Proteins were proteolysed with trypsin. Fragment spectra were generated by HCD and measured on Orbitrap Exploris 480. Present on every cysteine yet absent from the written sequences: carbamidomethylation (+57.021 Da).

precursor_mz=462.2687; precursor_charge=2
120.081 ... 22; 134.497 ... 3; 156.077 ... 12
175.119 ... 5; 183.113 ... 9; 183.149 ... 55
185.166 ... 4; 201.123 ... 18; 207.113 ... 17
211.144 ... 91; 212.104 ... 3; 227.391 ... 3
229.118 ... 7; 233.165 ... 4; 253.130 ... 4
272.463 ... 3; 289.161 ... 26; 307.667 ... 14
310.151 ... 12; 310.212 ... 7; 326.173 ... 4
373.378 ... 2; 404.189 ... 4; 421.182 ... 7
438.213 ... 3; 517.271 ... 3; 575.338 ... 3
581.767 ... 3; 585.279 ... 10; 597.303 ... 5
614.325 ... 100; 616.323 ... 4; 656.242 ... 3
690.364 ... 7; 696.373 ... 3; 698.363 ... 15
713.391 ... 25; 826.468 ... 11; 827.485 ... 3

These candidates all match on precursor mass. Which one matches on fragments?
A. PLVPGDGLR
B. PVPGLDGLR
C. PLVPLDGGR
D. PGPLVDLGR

Option: C; peptide: PLVPLDGGR. Ion matches (b and y): 8 for A, 2 for B, 10 for C and 2 for D.

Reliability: 0.99
Marked peaks: y1 at 175.119, a2 at 183.149, int(LD-28) at 201.123, b2 at 211.144, int(LD) at 229.118, y3 at 289.161, y6^2+ at 307.667, b3 at 310.212, int(PLD) at 326.173, y4 at 404.189, y5 at 517.271, y6-17 at 597.303, y6 at 614.325, y7-17 at 696.373, y7 at 713.391, y8 at 826.468